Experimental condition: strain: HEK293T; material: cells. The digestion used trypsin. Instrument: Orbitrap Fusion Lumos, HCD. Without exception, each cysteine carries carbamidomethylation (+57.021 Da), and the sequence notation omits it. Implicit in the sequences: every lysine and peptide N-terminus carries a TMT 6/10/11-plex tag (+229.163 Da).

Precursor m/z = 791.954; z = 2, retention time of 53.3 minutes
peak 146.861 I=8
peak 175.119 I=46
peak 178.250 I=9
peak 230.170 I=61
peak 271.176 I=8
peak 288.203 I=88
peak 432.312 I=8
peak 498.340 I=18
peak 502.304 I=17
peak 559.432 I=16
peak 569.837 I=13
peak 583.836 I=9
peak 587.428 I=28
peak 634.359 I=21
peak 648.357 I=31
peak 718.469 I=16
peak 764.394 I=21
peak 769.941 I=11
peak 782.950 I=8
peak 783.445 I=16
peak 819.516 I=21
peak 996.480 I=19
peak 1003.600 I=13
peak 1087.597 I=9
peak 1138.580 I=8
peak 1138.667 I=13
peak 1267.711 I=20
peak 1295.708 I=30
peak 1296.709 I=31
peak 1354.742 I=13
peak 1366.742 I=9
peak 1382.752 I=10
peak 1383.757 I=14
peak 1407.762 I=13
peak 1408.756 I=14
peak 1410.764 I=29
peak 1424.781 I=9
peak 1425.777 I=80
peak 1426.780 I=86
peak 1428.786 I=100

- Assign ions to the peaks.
  y2 288.203, tag ion 230.170, y1 175.119, b7++ 648.357, b7 13C 1296.709, b7 1295.708, b1 587.428, b3 819.516, y6 764.394, a7 1267.711, y8 996.480, b5++ 502.304, parent-NH3++ 783.445, b2 718.469, a1 559.432, b5 1003.600, b6++ 583.836, y2-NH3 271.176, parent-H2O++ 782.950

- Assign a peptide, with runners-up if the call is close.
  KMTPSYEIR (99%)

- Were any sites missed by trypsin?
  No cut occurred after K1, so the count is 1.

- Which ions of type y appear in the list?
  y1, y2, y6 and y8.

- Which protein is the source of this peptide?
  ATP-dependent RNA helicase A (DHX9, Q08211, Homo sapiens), residues 16 to 24 (not unique: other genes encoding it, 1).

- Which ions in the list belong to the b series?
  b1, b2, b3, b5, b6 and b7.